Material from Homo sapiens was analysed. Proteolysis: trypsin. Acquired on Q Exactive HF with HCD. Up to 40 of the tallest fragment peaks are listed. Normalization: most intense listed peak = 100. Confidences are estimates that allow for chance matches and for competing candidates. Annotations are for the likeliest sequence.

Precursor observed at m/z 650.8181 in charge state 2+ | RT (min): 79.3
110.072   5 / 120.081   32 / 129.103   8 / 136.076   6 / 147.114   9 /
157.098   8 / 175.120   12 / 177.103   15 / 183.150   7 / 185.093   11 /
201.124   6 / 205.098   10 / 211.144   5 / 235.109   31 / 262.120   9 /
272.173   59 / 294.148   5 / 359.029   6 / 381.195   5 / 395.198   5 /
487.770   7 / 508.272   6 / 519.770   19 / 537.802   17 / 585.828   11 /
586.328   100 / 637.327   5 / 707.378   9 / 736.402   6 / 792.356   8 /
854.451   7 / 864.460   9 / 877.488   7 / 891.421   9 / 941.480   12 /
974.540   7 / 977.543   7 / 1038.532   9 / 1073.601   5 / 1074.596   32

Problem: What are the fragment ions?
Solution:
m/z 147.11: y(1)
m/z 294.15: y(2)
m/z 395.20: y(3)
m/z 707.38: y(6)
m/z 854.45: y(7)
m/z 941.48: y(8)
m/z 1038.53: y(9)
m/z 519.77: y(9)++
m/z 129.10: y(1)-H2O
m/z 974.54: y(9)-CH4SO
m/z 487.77: y(9)-CH4SO++
m/z 235.11: a(2)
m/z 120.08: imm. F

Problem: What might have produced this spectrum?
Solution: DFPSFAQLTM[Oxidation]K
Match probability: 0.99

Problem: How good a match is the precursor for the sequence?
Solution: Theory gives m/z 650.8157; the error is then +3.6 ppm.

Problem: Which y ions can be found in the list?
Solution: y1, y2, y3, y6, y7, y8 and y9.

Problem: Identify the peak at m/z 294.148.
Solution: The ion at m/z 294.148 is y(2), corresponding to the last 2 residues (MK), charge 1+.

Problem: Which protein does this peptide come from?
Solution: Diphosphomevalonate decarboxylase (MVD, P53602), residues 248 to 258.